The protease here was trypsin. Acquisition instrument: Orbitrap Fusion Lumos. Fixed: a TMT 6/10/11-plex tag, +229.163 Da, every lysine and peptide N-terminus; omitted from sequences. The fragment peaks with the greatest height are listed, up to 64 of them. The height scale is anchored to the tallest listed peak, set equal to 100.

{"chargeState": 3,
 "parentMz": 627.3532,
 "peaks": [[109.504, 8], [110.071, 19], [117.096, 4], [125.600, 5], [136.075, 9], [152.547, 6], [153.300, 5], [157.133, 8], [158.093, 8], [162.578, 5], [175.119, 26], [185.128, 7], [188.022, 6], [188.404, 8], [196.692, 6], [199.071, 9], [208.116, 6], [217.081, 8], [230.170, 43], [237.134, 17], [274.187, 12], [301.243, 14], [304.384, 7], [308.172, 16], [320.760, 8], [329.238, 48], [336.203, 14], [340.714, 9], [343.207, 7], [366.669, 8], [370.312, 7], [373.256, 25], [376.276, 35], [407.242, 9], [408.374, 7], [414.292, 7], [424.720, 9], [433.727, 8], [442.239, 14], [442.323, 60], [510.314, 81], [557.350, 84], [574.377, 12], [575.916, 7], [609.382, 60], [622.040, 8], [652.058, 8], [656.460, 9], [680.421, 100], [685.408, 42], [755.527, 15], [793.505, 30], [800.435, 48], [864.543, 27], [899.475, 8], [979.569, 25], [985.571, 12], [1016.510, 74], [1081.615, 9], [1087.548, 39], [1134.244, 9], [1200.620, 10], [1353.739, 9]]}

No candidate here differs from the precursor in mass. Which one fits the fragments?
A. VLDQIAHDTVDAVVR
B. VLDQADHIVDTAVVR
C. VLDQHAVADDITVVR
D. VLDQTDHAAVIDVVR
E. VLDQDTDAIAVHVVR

The answer is E. Matching the b and y ions to the spectrum gives 7 for A, 7 for B, 7 for C, 8 for D and 18 for E.

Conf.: 99%
Identified fragments: y1 at 175.119, y2 at 274.187, y3 at 373.256, y4 at 510.314, y5 at 609.382, y6 at 680.421, y6^2 at 340.714, y7 at 793.505, y8 at 864.543, y9 at 979.569, b1 at 329.238, b2 at 442.323, b3 at 557.350, b4 at 685.408, b5 at 800.435, b7 at 1016.510, b8 at 1087.548, b9 at 1200.620, y1-17 at 158.093, a1 at 301.243, int(AI-28) at 157.133, int(AI) at 185.128, int(DT-18) at 199.071, int(DT) at 217.081, int(VH) at 237.134, int(AVH) at 308.172, int(VHV) at 336.203, int(AVHV) at 407.242, H immonium at 110.071, intact tag at 230.170